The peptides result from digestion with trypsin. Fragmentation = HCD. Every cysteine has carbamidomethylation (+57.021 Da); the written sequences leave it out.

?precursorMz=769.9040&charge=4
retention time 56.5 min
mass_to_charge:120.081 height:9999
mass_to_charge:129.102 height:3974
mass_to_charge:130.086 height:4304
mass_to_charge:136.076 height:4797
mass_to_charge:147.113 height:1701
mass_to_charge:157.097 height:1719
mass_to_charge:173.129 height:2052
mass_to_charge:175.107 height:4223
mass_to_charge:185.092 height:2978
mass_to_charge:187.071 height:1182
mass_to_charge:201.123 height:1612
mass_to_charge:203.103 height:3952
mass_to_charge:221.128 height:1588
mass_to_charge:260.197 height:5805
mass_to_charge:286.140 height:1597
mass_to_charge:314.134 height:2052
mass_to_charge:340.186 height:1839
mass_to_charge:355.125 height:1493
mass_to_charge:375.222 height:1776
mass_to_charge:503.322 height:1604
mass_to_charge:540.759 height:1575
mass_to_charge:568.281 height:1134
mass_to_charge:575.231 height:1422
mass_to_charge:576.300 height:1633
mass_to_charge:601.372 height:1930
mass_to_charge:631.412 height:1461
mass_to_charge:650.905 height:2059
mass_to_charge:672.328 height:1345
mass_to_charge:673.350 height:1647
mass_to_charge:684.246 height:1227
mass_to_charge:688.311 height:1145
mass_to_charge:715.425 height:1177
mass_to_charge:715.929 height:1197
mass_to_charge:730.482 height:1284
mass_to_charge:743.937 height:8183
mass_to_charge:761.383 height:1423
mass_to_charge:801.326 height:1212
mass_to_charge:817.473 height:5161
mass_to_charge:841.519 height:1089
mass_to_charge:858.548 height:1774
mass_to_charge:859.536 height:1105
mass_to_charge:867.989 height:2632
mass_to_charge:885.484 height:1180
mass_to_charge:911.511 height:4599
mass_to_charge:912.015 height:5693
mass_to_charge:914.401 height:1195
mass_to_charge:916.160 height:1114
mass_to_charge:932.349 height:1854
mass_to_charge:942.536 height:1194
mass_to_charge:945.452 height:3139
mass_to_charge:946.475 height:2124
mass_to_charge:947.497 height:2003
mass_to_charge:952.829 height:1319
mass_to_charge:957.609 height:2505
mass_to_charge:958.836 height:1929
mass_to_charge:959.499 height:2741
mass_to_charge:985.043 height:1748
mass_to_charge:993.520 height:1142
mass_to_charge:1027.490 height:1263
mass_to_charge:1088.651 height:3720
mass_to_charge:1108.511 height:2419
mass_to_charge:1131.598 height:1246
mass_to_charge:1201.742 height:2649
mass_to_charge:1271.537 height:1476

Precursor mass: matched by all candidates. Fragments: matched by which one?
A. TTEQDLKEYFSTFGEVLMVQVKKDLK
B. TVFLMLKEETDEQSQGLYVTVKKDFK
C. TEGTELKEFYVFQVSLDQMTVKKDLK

A
The counts of b and y ions that match are 24 for A, 5 for B and 6 for C.

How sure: 0.99
Fragment assignments:
* 120.081 = F immonium
* 129.102 = y1-H2O
* 130.086 = y1-NH3
* 136.076 = Y immonium
* 147.113 = y1
* 175.107 = a2
* 185.092 = b2-H2O
* 187.071 = int. GE
* 203.103 = b2
* 260.197 = y2
* 286.140 = int. GEV
* 314.134 = b3-H2O
* 375.222 = y3
* 503.322 = y4
* 568.281 = int. KEYF
* 575.231 = b5
* 601.372 = y10++
* 631.412 = y5
* 650.905 = y11++
* 688.311 = b6
* 715.425 = y12++
* 715.929 = y12++ isotope
* 730.482 = y6
* 743.937 = y13++
* 817.473 = y14++
* 841.519 = y7-NH3
* 858.548 = y7
* 867.989 = y15++
* 911.511 = y16++
* 912.015 = y16++ isotope
* 945.452 = b8
* 957.609 = y8
* 958.836 = y24+++
* 985.043 = y17++
* 1088.651 = y9
* 1108.511 = b9
* 1201.742 = y10